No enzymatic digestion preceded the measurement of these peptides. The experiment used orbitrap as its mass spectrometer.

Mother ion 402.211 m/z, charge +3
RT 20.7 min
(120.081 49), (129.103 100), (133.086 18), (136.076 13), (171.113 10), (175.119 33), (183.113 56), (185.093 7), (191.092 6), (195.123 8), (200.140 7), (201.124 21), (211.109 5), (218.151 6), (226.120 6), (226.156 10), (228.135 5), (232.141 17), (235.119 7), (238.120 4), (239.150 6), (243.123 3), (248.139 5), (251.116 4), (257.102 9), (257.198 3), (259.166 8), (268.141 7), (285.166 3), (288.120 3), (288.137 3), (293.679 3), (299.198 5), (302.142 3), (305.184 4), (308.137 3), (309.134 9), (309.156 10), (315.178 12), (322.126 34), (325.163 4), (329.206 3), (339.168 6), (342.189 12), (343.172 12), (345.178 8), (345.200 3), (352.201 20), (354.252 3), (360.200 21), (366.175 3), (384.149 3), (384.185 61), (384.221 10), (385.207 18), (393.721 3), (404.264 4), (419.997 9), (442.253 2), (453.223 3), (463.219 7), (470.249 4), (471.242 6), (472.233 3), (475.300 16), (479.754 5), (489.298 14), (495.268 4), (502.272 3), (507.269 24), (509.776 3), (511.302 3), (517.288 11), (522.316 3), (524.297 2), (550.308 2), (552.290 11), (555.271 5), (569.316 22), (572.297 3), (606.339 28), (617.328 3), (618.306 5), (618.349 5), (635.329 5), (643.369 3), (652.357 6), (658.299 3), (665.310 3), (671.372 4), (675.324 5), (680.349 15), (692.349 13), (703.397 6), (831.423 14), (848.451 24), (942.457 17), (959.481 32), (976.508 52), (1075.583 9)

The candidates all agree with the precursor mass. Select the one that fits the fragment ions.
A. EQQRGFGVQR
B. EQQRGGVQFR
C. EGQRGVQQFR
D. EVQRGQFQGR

D, that is, EVQRGQFQGR. Matched b and y ions per candidate: 3 for A, 3 for B, 3 for C and 9 for D.

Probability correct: 99%
Fragment matches: 175.119: y1 +R, 232.141: y2 +G, 360.200: y3 +Q, 507.269: y4 +F, 635.329: y5 +Q, 692.349: y6 +G, 848.451: y7 +R, 976.508: y8 +Q, 1075.583: y9 +V, 342.189: y3-H2O, 343.172: y3-NH3, 618.306: y5-NH3, 675.324: y6-NH3, 831.423: y7-NH3, 959.481: y8-NH3, 211.109: b2-H2O, 339.168: b3-H2O, 495.268: b4-H2O, 248.139: b4-H2O 2+, 552.290: b5-H2O, 680.349: b6-H2O, 201.124: a2, 470.249: QRGQ internal, 120.081: imm. F